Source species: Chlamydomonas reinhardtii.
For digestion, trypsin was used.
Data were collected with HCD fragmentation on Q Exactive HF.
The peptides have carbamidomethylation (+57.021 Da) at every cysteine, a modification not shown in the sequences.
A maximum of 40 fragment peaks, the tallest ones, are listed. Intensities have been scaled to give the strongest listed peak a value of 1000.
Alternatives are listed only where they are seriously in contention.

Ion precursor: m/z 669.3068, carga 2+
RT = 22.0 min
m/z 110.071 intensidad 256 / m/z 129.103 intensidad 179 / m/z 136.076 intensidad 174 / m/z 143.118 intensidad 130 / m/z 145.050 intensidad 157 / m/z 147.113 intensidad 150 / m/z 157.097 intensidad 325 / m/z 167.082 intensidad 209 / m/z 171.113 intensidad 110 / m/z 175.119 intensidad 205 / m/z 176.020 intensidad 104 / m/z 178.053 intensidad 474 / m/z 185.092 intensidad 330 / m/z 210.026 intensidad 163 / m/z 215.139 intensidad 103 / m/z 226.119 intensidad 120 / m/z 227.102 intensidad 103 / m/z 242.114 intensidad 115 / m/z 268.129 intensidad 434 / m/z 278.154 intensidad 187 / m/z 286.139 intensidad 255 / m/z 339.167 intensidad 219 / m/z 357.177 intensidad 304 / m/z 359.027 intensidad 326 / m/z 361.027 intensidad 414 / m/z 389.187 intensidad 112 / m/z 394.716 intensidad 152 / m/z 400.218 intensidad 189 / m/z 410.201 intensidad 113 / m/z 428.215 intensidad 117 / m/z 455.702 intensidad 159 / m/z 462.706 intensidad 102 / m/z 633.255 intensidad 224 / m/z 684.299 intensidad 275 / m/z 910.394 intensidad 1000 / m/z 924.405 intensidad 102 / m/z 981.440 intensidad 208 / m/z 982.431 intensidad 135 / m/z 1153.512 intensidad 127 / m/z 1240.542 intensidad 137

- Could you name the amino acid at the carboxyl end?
  K = lysine.

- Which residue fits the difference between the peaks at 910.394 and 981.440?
  The residue mass of alanine (A) is 71.037, which matches the gap of 71.046.

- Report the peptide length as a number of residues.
  The peptide has 13 residues.

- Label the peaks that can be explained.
  - 147.11: y1 +K
- 278.15: y2 +M
- 684.30: y6
- 910.39: y8 +PE
- 455.70: y8^2
- 981.44: y9 +A
- 1153.51: y11 +TA
- 1240.54: y12 +S
- 185.09: b2 +PS
- 286.14: b3 +T
- 357.18: b4 +A
- 428.22: b5 +A
- 129.10: y1-H2O
- 389.19: y3-H2O
- 167.08: b2-H2O
- 268.13: b3-H2O
- 339.17: b4-H2O
- 410.20: b5-H2O
- 157.10: a2
- 400.22: a5
- 227.10: PE internal
- 633.26: PEGGYE internal
- 136.08: Imm-Y

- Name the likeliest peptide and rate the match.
  PSTAAPEGGYEMK 0.99

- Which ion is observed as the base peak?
  That's y8 at m/z 910.394, in other words the last 8 residues (PEGGYEMK), charge 1+.

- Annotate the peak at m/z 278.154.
  m/z 278.154 corresponds to y2, i.e. the last 2 residues (MK), charge 1+.

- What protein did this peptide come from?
  Cilia- and flagella-associated protein 61 (CFAP61, A8IF44), residues 999 to 1011.